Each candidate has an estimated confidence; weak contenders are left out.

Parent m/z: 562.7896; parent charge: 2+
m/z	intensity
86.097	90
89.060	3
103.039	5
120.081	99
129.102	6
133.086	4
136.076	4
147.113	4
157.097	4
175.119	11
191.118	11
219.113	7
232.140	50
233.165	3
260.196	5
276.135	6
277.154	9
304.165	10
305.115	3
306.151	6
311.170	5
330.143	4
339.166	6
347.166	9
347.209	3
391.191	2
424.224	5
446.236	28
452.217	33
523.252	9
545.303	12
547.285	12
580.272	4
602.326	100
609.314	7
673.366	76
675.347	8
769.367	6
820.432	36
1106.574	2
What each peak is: [(175.119, "y1+ +R"), (232.140, "y2+ +G"), (347.166, "y3+ +D"), (446.236, "y4+ +V"), (545.303, "y5+ +V"), (602.326, "y6+ +G"), (673.366, "y7+ +A"), (820.432, "y8+ +F"), (452.217, "b3+ +(+27.99)-YLF"), (523.252, "b4+ +A"), (580.272, "b5+ +G"), (330.143, "y3-NH3+"), (277.154, "a2+"), (424.224, "a3+"), (129.102, "int GV-CO"), (157.097, "int GV"), (191.118, "int FA-CO"), (219.113, "int FA"), (276.135, "int FAG"), (86.097, "imm. L/I"), (120.081, "imm. F"), (136.076, "imm. Y")]
Hits: {"(+27.99)-YLFAGVVDGR": "90%"}
Mods: formylation on the N-terminus | Formula: C52H77N13O15 | Precursor error: -1.4 ppm | Matched intensity: 86% | Backbone bonds with an ion: 8 of 9

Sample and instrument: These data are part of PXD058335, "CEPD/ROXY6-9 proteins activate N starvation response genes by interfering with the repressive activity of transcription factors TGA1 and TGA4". organism=Arabidopsis thaliana. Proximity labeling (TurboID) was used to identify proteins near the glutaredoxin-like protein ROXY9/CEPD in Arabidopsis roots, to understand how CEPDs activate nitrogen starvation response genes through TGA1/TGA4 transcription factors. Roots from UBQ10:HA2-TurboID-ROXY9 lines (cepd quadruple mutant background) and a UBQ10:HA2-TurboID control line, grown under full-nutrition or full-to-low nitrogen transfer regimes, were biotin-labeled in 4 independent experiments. Experimental condition: strain: Col-0; material: root; treatment: biotin 150 µM, 1 h; extract: streptavidin pull-down of biotinylated proteins. The digest was prepared with trypsin. Measurements were performed with Q Exactive HF as the instrument. Multiply charged fragments may be listed at their singly charged m/z, since the data were charge-deconvoluted.